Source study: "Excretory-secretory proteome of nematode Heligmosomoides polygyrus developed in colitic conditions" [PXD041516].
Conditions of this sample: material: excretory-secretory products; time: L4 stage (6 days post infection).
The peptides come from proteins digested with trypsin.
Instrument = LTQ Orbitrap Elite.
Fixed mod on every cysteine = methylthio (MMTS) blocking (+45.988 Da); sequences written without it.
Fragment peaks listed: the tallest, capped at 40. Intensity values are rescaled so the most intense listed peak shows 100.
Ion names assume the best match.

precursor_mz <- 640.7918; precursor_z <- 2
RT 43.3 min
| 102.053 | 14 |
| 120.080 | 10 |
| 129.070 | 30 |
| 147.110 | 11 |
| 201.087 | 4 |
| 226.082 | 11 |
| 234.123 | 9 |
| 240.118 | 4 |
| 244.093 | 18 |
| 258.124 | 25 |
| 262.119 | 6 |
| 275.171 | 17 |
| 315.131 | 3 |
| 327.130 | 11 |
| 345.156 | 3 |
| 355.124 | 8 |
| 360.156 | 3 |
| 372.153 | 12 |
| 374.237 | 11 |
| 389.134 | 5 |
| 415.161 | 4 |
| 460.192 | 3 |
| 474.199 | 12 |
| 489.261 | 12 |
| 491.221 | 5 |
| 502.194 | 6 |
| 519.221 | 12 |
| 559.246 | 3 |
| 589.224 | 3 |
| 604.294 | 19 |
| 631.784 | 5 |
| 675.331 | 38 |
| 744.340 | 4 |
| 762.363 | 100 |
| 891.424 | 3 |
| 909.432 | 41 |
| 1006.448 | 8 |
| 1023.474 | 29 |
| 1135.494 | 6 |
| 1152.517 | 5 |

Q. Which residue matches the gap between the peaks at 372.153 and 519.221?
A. The interval measures 147.068 and matches phenylalanine (F), residue mass 147.068.

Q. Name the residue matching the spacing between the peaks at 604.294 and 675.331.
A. The peaks are 71.037 apart, matching alanine (A) with residue mass 71.037.

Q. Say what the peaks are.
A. 102.05 -> imm. E, 120.08 -> imm. F, 147.11 -> y1, 201.09 -> int. AE, 226.08 -> int. EN-18, 234.12 -> int. NF-28, 244.09 -> int. EN, 262.12 -> int. NF, 275.17 -> y2, 315.13 -> int. AEN, 355.12 -> b4-17, 372.15 -> b4, 374.24 -> y3, 491.22 -> a5, 502.19 -> b5-17, 519.22 -> b5, 589.22 -> b6-17, 604.29 -> y5, 631.78 -> prec-18^2, 675.33 -> y6, 762.36 -> y7, 891.42 -> y8-18, 909.43 -> y8, 1006.45 -> y9-17, 1023.47 -> y9, 1135.49 -> y10-17, 1152.52 -> y10

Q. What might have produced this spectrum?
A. GAENFSADDVQK
Assignment confidence: very high, 99%

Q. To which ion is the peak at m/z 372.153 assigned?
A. It is b4 at m/z 372.153: the first 4 residues (GAEN), charge 1+.